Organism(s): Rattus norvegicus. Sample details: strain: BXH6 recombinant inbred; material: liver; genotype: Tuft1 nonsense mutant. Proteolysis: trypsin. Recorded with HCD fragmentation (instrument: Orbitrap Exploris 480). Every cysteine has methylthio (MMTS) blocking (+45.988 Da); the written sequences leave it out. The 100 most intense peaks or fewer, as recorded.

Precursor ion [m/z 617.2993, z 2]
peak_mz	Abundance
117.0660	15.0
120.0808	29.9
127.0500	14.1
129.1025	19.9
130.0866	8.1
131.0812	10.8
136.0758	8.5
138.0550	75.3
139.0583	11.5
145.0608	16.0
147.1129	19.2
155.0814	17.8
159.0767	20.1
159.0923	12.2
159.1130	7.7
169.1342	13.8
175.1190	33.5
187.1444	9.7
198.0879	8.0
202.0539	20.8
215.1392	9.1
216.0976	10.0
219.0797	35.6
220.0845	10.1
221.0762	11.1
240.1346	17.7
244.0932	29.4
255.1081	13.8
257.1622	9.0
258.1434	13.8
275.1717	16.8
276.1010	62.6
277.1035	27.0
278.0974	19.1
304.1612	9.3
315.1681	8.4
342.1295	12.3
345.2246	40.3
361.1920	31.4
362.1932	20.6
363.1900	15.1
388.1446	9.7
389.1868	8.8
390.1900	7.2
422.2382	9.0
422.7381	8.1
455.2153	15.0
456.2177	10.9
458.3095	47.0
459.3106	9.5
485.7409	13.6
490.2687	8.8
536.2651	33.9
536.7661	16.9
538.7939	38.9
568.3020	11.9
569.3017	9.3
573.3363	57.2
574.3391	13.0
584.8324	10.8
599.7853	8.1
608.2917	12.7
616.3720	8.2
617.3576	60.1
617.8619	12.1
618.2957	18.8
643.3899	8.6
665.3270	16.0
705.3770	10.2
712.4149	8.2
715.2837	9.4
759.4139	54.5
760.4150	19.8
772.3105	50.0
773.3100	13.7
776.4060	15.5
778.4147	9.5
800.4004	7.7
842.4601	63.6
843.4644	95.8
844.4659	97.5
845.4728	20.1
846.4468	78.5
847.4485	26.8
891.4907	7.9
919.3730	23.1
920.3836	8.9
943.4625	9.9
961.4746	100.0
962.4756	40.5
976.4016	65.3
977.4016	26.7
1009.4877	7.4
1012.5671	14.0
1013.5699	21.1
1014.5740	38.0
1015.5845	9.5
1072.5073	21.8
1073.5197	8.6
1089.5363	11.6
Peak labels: 175.1190 is y1 +R; 345.2246 is y3 +GI; 458.3095 is y4 +L; 573.3363 is y5 +D; 759.4139 is y6 +W; 846.4468 is y7 +S; 961.4746 is y8 +D; 1089.5363 is y9 +Q; 145.0608 is b2 +GS; 388.1446 is b4 +QD; 943.4625 is y8-H2O; 1072.5073 is y9-NH3; 536.2651 is y9-H2O(2+); 127.0500 is b2-H2O; 255.1081 is b3-H2O; 117.0660 is a2; 608.2917 is prec-H2O(2+); 159.0923 is immonium W; 459.3106 is y4+i; 536.7661 is y9-H2O(2+)+i; 574.3391 is y5+i; 760.4150 is y6+i; 847.4485 is y7+i; 962.4756 is y8+i; 1073.5197 is y9-NH3+i
Proposed peptide: GSQDSWDLGIR - 0.99
PTMs: none | Elemental formula: C52H80N16O19 | Mass error: +4.4 ppm | From protein: ATP-binding cassette sub-family G member 8 (Abcg8, P58428) | Species: Rattus norvegicus
Probably mixed in: ASVGFGGSCFQK (2+, m/z 617.27): 147.1129 is y1; 159.0767 is b2; 258.1434 is b3; 275.1717 is y2; 315.1681 is b4; 422.2382 is y3; 772.3105 is y7; 976.4016 is y9